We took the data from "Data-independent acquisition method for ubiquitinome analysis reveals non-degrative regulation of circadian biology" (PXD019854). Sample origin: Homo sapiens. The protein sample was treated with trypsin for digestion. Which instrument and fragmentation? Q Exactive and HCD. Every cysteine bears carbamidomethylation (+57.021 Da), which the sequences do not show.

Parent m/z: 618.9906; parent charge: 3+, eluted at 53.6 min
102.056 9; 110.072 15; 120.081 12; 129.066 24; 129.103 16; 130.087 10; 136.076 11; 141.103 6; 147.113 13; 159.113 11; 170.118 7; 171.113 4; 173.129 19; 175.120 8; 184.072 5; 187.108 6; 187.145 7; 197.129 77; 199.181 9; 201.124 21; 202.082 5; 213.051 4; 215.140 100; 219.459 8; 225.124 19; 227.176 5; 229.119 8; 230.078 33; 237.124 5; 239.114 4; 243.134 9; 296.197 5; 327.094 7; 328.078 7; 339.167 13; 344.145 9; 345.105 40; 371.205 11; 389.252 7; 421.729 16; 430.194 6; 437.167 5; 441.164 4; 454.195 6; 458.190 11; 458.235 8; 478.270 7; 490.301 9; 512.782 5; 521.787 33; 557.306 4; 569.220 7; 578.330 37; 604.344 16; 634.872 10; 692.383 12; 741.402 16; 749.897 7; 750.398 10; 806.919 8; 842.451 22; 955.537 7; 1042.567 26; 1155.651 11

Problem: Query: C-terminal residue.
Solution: That is lysine (K).

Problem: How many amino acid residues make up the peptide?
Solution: Number of residues: 15.

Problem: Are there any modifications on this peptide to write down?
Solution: Yes, as follows: a diglycine remnant of ubiquitin on K14.

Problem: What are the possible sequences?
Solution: EINDDIISITHNTK(+114.04)K, 99%

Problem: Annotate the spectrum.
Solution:
  215.14 a2
  345.11 internal NDD
  578.33 y9 2+
  521.79 y8 2+
  230.08 internal ND
  1042.57 y8
  842.45 y6
  201.12 internal IS
  225.12 b2-H2O
  173.13 internal IS-CO
  421.73 y6 2+
  129.10 y1-H2O
  604.34 y4
  741.40 y5
  110.07 H immonium
  339.17 b3-H2O
  147.11 y1
  692.38 y11 2+
  458.19 internal INDD
  1155.65 y9
  371.21 y5 2+
  750.40 y12 2+ M+1
  130.09 y1-NH3
  634.87 y10 2+
  199.18 internal II-CO
  102.06 a1
  490.30 y3
  243.13 b2
  344.15 internal DDI
  229.12 internal DI
  806.92 y13 2+
  458.24 internal NTK(+114.04)
  749.90 y12 2+
  569.22 b5-H2O
  389.25 y2
  478.27 y7 2+
  955.54 y7
  454.20 b4-H2O
  202.08 internal ND-CO
  512.78 y8-H2O 2+
  227.18 internal II
  239.11 internal TH

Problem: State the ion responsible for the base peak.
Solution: m/z 215.140 is labelled a2, which refers to the first 2 residues (EI), charge 1+, minus CO.

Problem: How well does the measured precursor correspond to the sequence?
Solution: That is an error of +0.9 ppm, since the calculated m/z is 618.9900.

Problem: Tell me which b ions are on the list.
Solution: b2.

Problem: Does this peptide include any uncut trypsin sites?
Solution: None.